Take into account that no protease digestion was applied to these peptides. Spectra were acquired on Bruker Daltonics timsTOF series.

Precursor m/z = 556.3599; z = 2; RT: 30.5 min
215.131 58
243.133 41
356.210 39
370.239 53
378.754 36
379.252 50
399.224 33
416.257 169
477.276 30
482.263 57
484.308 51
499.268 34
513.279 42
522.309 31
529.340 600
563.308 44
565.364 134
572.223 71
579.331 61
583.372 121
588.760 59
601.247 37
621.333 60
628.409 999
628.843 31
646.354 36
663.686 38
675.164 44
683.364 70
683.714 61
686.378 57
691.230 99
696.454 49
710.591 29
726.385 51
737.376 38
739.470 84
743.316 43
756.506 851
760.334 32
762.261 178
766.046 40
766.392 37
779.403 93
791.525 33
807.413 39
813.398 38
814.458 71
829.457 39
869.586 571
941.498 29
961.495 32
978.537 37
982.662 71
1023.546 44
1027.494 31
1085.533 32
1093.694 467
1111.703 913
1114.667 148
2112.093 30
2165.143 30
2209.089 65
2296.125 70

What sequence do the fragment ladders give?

A neutral mass of 1110.705 Da follows from the precursor at m/z 556.3599 with charge 2+.

y ions: C-terminus first, starting mass water plus a proton (19.018):
y 416.257: +397.239 = a gap that this step does not resolve
y 529.340: +113.083 = L/I
y 628.409: +99.069 = V
y 756.506: +128.097 = K
y 869.586: +113.080 = L/I
y 982.662: +113.076 = L/I
Gap from the last y ion to MH+: 129.05 = E

From the N-terminus, the b series, with one proton (1.007) as its origin:
b2 243.133: +242.126 = a mass that would fit E + L/I, or K + N
b3 356.210: +113.077 = L/I
b4 484.308: +128.098 = K
b5 583.372: +99.064 = V
b6 696.454: +113.082 = L/I
The last b ion falls 397.25 short of MH+ minus water, which corresponds to a gap that this step does not resolve

These singly charged ions give only part of the sequence: ELLKVL{397.239}. Read L as L or I.

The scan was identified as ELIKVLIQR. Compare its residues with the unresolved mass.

397.239 Da is IQR, whose residues add up to 397.244.
Calculated mass 1110.712 Da; observed 1110.705 Da.

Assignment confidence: 0.99
Interpreted peaks:
mz,ion
215.131,a2
243.133,b2
356.210,b3
370.239,y6-17^2
378.754,y6^2
399.224,y3-17
416.257,y3
484.308,b4
529.340,y4
565.364,b5-18
583.372,b5
628.409,y5
696.454,b6
739.470,y6-17
756.506,y6
791.525,b7-18
869.586,y7
982.662,y8
1111.703,parent